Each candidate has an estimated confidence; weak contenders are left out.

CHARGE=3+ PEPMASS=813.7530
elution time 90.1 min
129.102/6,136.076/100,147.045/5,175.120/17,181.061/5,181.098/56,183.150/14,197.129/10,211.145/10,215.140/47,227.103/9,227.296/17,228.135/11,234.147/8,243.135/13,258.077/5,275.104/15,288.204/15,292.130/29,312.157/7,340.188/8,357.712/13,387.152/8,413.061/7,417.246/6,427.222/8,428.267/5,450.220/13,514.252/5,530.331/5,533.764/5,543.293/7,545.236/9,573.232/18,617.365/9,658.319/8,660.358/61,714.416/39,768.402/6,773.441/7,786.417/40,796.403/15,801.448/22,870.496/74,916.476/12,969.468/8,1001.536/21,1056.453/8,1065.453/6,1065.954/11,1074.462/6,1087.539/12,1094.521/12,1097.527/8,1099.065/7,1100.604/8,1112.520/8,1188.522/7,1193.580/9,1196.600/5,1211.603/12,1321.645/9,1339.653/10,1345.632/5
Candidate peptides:
#1 EISSSDIGHSVVQVMPLPITDSK	0.90
Monoisotopic mass: 2438.2363 Da | Precursor error: +0.4 ppm | Intensity explained: 35% | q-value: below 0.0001 | Stretches of unproven order: E1-I2, S3-V11, P18-I19, T20-D21, S22-K23
Interpreted peaks: 234.15 y2, 450.22 y4, 660.36 y6, 773.44 y7, 870.50 y8, 1001.54 y9, 1100.60 y10, 1099.07 y21^2, 243.14 b2, 1112.52 b11, 1211.60 b12, 1339.65 b13, 129.10 y1-18, 312.16 b3-18, 1094.52 b11-18, 1193.58 b12-18, 1321.65 b13-18, 215.14 a2, 427.22 int(PITD), 514.25 int(PITDS)

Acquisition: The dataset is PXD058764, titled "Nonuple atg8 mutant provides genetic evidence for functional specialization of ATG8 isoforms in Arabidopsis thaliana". Organism: Arabidopsis thaliana. Protease: trypsin. Acquired on Orbitrap Exploris 480 with HCD.